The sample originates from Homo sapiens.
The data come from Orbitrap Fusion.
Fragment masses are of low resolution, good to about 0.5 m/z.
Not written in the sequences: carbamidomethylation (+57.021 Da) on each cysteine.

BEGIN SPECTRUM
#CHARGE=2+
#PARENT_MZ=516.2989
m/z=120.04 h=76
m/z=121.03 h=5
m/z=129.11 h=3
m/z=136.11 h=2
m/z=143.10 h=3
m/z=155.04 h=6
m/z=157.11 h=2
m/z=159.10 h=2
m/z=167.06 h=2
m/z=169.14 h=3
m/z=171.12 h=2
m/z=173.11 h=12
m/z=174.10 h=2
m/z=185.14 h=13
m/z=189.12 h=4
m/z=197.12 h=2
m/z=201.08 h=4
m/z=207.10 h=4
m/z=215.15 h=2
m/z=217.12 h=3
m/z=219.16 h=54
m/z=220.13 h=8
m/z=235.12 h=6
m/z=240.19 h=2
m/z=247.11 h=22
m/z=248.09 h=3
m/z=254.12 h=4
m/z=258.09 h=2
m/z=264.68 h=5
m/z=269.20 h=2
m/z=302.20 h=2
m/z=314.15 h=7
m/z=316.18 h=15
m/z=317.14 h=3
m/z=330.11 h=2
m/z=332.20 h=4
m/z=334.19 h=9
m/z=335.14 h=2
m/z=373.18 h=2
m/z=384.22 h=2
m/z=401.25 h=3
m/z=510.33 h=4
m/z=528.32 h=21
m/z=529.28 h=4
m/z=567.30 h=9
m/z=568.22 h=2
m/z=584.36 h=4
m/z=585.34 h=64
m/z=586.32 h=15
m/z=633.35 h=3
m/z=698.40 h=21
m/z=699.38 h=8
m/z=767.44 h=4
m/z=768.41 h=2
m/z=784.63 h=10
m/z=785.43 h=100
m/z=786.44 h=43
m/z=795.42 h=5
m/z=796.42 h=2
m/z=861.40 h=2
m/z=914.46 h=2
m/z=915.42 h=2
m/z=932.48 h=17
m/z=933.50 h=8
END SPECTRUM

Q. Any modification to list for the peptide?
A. Yes; a heavy SILAC label on R9.

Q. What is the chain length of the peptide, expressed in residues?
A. 9 residues in total.

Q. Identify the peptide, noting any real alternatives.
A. VFSIGPVFR[Label:13C(6)15N(4)]
Probability correct: 0.99

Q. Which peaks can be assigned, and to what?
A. immonium F = 120.04; y1-H2O+ = 167.06; y1+ = 185.14; a2+ = 219.16; b2+ = 247.11; y4++ = 264.68; y2-H2O+ = 314.15; b3-H2O+ = 316.18; y2+ = 332.20; b3+ = 334.19; y4-H2O+ = 510.33; y4+ = 528.32; y4+ isotope = 529.28; y5-H2O+ = 567.30; y5+ = 585.34; y5+ isotope = 586.32; y6+ = 698.40; y6+ isotope = 699.38; y7-H2O+ = 767.44; y7+ = 785.43; y7+ isotope = 786.44; y8-H2O+ = 914.46; y8+ = 932.48; y8+ isotope = 933.50

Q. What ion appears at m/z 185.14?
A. The identity of the m/z 185.14 peak is y1+: the last residue (R), charge 1+.

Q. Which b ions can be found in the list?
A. b2 and b3.

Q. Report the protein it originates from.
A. Aspartate--tRNA ligase, cytoplasmic (DARS1, P14868), residues 265 to 273.

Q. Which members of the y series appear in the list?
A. y1, y2, y4, y5, y6, y7 and y8.